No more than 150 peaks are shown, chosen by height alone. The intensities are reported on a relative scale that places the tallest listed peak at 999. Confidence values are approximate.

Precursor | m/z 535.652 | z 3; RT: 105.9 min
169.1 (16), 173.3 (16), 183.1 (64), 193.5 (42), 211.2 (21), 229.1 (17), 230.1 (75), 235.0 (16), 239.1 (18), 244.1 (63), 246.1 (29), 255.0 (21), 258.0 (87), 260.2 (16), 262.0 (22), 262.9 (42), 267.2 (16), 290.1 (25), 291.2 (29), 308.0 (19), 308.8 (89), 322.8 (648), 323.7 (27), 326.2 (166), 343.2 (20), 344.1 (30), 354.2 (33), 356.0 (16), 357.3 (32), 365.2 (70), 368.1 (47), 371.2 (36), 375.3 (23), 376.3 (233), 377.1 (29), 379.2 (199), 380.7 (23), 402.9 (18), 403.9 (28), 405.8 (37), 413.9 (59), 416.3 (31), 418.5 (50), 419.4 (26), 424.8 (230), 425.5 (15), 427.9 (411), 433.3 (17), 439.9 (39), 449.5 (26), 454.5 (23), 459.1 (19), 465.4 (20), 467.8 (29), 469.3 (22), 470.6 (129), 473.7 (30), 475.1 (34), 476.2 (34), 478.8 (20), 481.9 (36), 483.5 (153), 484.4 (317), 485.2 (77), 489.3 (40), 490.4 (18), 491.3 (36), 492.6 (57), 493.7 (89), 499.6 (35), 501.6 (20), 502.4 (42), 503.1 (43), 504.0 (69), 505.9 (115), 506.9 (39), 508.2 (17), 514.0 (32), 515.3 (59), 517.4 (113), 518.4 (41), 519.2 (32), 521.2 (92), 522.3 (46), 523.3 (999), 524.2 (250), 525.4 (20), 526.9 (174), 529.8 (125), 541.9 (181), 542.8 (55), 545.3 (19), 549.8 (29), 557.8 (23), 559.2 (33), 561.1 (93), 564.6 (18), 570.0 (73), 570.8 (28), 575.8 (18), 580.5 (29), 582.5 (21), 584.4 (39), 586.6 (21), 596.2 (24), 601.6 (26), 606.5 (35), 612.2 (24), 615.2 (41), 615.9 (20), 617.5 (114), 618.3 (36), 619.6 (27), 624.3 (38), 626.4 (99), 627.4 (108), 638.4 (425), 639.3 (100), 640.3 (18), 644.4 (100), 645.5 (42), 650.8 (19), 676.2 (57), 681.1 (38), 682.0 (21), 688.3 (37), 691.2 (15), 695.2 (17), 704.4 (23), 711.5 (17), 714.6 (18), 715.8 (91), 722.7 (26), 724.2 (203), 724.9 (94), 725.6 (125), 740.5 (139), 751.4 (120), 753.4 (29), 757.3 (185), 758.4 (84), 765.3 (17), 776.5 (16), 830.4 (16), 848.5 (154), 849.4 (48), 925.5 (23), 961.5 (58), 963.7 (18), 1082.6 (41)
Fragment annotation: 523.3 [y2] | 638.4 [y3] | 751.4 [y4] | 848.5 [y5] | 424.8 [y5^2] | 961.5 [y6] | 515.3 [b2] | 644.4 [b3] | 322.8 [b3^2] | 757.3 [b4] | 379.2 [b4^2] | 427.9 [b5^2] | 484.4 [b6^2] | 1082.6 [b7] | 541.9 [b7^2] | 626.4 [b3-18] | 627.4 [b3-17] | 376.3 [y1 or y4^2] | 529.8 [prec-18^3] | 524.2 [y2 isotope] | 639.3 [y3 isotope] | 645.5 [b3 isotope] | 758.4 [b4 isotope] | 849.4 [y5 isotope]
Shortlist:
1. (tmt)-REEIPLDFK(tmt) (prob. 0.99)
Modifications: a TMT 6/10/11-plex tag on the N-terminus and a TMT 6/10/11-plex tag on K9 | Chemical formula: C68[13C]8H123N15[15N]2O20 | Monoisotopic mass: 1603.9339 Da | Share of listed intensity explained: 49% | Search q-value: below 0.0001 | Organism: Homo sapiens | Observed mass: 1603.934 Da | Residues the ladder does not order: R1-E2, F8-K9

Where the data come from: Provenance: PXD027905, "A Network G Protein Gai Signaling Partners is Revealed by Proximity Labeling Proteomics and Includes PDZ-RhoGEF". The sample analysed here came from Homo sapiens. Proteins were subjected to digestion with trypsin. The instrument was Orbitrap Fusion, and the fragmentation method was CID. Fragment m/z values are accurate only to about 0.5.